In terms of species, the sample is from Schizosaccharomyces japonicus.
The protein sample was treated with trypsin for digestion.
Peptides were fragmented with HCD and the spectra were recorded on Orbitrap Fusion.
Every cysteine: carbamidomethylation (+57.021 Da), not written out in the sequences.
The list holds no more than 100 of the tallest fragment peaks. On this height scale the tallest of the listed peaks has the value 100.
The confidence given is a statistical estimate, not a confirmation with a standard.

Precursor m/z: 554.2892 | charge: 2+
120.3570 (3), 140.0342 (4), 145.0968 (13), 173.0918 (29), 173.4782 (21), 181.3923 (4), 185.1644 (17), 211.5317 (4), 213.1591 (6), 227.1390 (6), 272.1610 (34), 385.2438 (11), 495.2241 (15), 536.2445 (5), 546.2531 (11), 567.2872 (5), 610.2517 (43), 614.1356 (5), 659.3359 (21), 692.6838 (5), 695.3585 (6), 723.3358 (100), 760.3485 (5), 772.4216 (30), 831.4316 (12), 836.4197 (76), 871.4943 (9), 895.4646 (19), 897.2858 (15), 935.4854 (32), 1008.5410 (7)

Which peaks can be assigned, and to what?
495.2241 (y4) | 610.2517 (y5 +D) | 723.3358 (y6 +I) | 836.4197 (y7 +I) | 935.4854 (y8 +V) | 173.0918 (b2 +TA) | 272.1610 (b3 +V) | 385.2438 (b4 +I) | 546.2531 (y5-CH4SO) | 659.3359 (y6-CH4SO) | 772.4216 (y7-CH4SO) | 871.4943 (y8-CH4SO) | 145.0968 (a2) | 185.1644 (int. VI-CO) | 213.1591 (int. VI)

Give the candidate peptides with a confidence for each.
TAVIIDNM[+15.9949]SK
P(correct): 99%